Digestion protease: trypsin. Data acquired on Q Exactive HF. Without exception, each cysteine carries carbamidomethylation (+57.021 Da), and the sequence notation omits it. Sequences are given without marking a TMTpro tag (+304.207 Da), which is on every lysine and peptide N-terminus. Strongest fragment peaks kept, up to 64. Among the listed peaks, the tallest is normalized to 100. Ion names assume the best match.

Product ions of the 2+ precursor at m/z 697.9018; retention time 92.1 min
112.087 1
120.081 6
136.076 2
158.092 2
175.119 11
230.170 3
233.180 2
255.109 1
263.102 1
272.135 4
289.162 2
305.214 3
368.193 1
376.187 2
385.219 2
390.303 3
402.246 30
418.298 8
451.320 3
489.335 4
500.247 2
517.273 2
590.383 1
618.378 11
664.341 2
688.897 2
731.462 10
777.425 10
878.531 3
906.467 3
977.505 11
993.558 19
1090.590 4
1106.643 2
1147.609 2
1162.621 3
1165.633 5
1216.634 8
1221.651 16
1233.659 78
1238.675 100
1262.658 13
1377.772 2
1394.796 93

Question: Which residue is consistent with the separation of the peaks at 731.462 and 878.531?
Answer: Delta = 147.069; match: phenylalanine (F) (residue mass 147.068).

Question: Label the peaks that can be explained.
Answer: [(175.119, "y1"), (289.162, "y2"), (402.246, "y3"), (517.273, "y4"), (664.341, "y5"), (777.425, "y6"), (906.467, "y7"), (977.505, "y8"), (418.298, "b1"), (489.335, "b2"), (618.378, "b3"), (731.462, "b4"), (878.531, "b5"), (993.558, "b6"), (1106.643, "b7"), (158.092, "y1-NH3"), (272.135, "y2-NH3"), (385.219, "y3-NH3"), (500.247, "y4-NH3"), (390.303, "a1"), (590.383, "a3"), (688.897, "parent-H2O++"), (1394.796, "parent"), (376.187, "int LFD"), (112.087, "imm. R-NH3"), (120.081, "imm. F"), (305.214, "tag ion")]

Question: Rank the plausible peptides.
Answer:
1. LAELFDLNR (0.99)

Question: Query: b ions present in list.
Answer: b1, b2, b3, b4, b5, b6 and b7.